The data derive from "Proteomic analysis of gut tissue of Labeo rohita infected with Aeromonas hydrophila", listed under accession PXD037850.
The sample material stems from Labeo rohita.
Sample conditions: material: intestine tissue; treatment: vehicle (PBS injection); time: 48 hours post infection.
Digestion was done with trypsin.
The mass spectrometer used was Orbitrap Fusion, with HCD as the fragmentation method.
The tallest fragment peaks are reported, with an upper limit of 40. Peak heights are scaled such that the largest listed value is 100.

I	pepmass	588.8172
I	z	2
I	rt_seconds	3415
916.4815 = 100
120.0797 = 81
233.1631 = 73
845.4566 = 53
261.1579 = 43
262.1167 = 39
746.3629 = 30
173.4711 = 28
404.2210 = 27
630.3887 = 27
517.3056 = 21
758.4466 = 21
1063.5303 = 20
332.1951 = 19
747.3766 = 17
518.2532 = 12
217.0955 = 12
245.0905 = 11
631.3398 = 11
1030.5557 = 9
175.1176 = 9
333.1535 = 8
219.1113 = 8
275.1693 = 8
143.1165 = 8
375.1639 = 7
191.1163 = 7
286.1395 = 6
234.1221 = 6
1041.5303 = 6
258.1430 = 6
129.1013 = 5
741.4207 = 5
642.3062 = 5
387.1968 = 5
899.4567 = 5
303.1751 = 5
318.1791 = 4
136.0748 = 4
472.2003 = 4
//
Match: IFAVDINEQK 99%
Modifications: none; Formula: C53H85N13O17; Precursor mass error: +1.0 ppm; Explained intensity: 44%; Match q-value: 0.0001; Neutral mass: 1175.620 Da; Order taken from the database: N7-E8, Q9-K10
Ion assignments: 120.08 (immonium F) | 129.10 (y(1)-H2O) | 191.12 (internal FA-CO) | 219.11 (internal FA) | 233.16 (a(2)) | 258.14 (y(2)-NH3) | 261.16 (b(2)) | 275.17 (y(2)) | 286.14 (internal AVD) | 318.18 (internal FAV) | 332.20 (b(3)) | 472.20 (internal DINE) | 518.25 (y(4)) | 631.34 (y(5)) | 746.36 (y(6)) | 1063.53 (y(9))
Probably co-isolated: FNASQLITQR, charge 2, m/z 589.32; its peaks: 175.12 (y(1)) | 262.12 (b(2)) | 303.18 (y(2)) | 333.15 (b(3)) | 404.22 (y(3)) | 517.31 (y(4)) | 630.39 (y(5)) | 758.45 (y(6)) | 1030.56 (y(9))